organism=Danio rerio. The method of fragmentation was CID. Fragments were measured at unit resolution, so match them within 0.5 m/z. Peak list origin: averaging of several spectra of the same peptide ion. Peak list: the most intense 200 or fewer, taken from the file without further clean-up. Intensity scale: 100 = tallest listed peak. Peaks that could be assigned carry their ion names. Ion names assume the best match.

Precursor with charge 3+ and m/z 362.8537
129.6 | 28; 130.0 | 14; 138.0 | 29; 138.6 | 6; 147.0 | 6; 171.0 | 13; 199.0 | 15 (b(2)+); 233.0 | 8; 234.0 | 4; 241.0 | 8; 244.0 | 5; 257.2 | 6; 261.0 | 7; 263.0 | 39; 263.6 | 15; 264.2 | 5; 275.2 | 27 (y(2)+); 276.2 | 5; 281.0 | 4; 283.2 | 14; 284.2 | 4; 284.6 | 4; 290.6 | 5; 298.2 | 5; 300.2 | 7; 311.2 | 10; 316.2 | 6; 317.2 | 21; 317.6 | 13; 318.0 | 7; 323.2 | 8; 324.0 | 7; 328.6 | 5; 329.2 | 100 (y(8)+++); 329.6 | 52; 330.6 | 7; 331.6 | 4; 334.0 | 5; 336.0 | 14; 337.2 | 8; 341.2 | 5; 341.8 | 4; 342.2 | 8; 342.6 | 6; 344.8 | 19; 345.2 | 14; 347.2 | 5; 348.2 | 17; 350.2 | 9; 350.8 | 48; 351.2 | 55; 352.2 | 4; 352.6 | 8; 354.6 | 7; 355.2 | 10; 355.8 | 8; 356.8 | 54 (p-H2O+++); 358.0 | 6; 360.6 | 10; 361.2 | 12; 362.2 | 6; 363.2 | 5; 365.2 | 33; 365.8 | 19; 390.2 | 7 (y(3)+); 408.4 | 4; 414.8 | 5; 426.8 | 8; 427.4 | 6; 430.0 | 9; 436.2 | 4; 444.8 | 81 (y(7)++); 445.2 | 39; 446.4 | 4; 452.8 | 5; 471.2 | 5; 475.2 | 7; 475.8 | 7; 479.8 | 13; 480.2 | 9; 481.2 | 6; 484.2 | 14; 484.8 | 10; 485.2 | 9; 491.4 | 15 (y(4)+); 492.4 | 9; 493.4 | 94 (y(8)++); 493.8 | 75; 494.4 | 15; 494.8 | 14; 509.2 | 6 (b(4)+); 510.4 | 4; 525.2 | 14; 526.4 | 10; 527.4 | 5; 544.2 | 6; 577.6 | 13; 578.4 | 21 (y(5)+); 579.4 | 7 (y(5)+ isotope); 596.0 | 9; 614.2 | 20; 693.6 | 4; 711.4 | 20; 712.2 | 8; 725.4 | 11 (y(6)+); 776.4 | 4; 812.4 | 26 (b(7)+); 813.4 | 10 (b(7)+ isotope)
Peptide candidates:
1. TPYFSTDKK, 99%
Molecular formula: C50H75N11O16
Monoisotopic mass: 1085.5393 Da
Cleavages seen: 7 of 8
Stretches of unproven order: none